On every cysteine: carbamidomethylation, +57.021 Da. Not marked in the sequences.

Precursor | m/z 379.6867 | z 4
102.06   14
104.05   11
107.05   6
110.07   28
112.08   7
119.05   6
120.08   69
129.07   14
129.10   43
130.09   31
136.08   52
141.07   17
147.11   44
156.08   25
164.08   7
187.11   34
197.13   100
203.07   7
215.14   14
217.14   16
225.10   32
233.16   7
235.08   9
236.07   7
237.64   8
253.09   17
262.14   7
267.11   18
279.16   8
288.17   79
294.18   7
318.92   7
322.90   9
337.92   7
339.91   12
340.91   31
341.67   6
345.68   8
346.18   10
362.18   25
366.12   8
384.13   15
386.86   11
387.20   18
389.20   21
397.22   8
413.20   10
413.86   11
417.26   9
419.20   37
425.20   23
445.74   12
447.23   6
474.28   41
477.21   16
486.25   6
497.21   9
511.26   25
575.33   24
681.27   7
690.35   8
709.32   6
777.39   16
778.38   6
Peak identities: 288.17 -> y5 2+, 147.11 -> y1, 129.10 -> y1-H2O, 474.28 -> y4, 130.09 -> y1-NH3, 110.07 -> imm. H, 511.26 -> y9 2+, 575.33 -> y5, 425.20 -> y11 3+, 389.20 -> y7 2+, 777.39 -> y7, 477.21 -> b4-H2O, 384.13 -> internal N[Deamidated]HM, 102.06 -> a1, 215.14 -> a2, 445.74 -> y8 2+, 104.05 -> imm. M, 386.86 -> y10 3+, 417.26 -> y3, 497.21 -> internal LN[Deamidated]HM, 279.16 -> y5-H2O 2+, 690.35 -> y6, 237.64 -> y4 2+, 345.68 -> y6 2+
Match: ELN[Deamidated]HMLSDTGNRK (0.99)
Molecular formula: C61H102N20O23S; Matched intensity: 43%; Measured neutral mass: 1514.718 Da

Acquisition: Sampled organism(s): Homo sapiens. Experimental condition: material: colorectal tissue, microdissected cells (FFPE); clinical group: adenoma. Proteolysis was carried out with trypsin. Peptide fragmentation: HCD.